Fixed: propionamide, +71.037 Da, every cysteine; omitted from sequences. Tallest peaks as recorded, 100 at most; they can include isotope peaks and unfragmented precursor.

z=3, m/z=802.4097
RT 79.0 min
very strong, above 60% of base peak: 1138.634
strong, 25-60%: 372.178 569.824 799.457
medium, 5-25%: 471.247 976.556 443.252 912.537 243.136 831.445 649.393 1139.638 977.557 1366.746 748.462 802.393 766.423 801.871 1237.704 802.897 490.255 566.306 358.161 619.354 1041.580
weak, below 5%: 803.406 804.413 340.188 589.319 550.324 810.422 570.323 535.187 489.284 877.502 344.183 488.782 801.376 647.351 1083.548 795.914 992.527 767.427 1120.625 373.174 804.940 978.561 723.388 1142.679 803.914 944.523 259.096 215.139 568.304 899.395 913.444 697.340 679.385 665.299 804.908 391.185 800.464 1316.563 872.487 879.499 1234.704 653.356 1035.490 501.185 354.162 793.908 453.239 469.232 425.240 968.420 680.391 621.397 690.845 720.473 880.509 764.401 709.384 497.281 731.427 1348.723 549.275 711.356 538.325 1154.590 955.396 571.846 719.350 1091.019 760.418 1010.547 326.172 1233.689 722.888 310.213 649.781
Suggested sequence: ILGDCYYCVSGLPISLPNHAK
How sure: 90%
Other possibilities: none in contention
Modifications: only the fixed ones
Elemental formula: C108H169N27O31S2
Error: +6.4 ppm
Share of listed intensity explained: 11%
Bonds covered: 8 of 20
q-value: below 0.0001
Protein: Adenylate cyclase type 2 (ADCY2, Q08462)
Location: 336-356
Organism: Homo sapiens
Measured neutral mass: 2404.207 Da
Peak assignments:
- y9^2, 488.782
- y9^2 13C, 489.284
- y5-17, 549.275
- y5, 566.306
- y6, 679.385
- y6 13C, 680.391
- y7, 766.423
- y7 13C, 767.427
- y8, 879.499
- y8 13C, 880.509
- b7, 899.395
- y9, 976.556
- y9 13C, 977.557
- y9 13C2, 978.561
- y12, 1233.689
- b11, 1316.563

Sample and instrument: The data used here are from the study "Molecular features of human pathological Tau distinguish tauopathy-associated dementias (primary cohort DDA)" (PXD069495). Sample organism: Homo sapiens. Conditions of this sample: material: cerebral cortex; clinical group: chronic traumatic encephalopathy; extract: sarkosyl-insoluble fraction. Digestion protease: trypsin. MS used: timsTOF Pro.